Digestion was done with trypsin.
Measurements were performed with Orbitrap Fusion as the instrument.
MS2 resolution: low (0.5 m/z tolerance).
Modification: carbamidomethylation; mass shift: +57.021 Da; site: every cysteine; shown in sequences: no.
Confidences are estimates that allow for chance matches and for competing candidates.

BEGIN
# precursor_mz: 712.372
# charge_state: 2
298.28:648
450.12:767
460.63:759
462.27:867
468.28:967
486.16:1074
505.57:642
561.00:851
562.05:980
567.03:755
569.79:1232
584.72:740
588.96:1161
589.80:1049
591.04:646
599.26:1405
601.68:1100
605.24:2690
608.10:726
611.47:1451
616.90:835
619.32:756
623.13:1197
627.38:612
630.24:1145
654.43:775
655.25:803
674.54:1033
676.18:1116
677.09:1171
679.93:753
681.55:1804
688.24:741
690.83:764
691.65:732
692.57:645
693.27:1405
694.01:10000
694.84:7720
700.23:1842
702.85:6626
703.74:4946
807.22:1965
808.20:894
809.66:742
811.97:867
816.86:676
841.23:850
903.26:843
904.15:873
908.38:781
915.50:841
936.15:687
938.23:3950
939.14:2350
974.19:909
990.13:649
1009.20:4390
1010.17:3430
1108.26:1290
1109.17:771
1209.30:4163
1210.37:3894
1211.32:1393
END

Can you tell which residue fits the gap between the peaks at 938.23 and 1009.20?
Measured gap 70.97 versus residue mass 71.04: a match to alanine (A).

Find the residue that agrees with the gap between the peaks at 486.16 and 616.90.
The observed gap, 130.74, agrees with the residue mass of methionine (M), 131.04.

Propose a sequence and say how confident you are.
TITVAMDETTTLK
Certainty: 99%

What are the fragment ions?
1009.20: y9
1209.30: y11
938.23: y8
1210.37: y11 isotope
1010.17: y9 isotope
605.24: y11²⁺
939.14: y8 isotope
807.22: y7
1108.26: y10
486.16: b5
808.20: y7 isotope
462.27: y4
616.90: b6
1109.17: y10 isotope
460.63: y8-H2O²⁺